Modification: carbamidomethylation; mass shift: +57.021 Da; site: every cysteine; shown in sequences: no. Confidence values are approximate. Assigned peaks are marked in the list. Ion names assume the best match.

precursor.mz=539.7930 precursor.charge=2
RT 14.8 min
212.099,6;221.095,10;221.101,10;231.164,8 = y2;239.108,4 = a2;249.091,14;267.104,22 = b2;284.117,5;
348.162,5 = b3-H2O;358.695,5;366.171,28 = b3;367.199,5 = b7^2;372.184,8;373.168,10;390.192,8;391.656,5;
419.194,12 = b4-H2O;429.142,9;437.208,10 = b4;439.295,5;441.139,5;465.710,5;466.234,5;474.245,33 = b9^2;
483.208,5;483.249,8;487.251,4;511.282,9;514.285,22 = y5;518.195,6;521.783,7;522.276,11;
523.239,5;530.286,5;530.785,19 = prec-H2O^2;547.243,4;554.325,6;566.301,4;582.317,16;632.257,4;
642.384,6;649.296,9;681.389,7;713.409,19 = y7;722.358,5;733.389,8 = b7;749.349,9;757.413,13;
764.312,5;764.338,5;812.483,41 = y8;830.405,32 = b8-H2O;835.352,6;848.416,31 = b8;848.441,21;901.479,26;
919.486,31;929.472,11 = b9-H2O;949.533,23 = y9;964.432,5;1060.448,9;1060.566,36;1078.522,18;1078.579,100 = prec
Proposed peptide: EHVAKPADVL (firm, 99%)
Modified residues: none
Calculated mass: 1077.5819 Da
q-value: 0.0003
Measured neutral mass: 1077.571 Da
Specificity: one end was not made by the enzyme

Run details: Digestion: trypsin.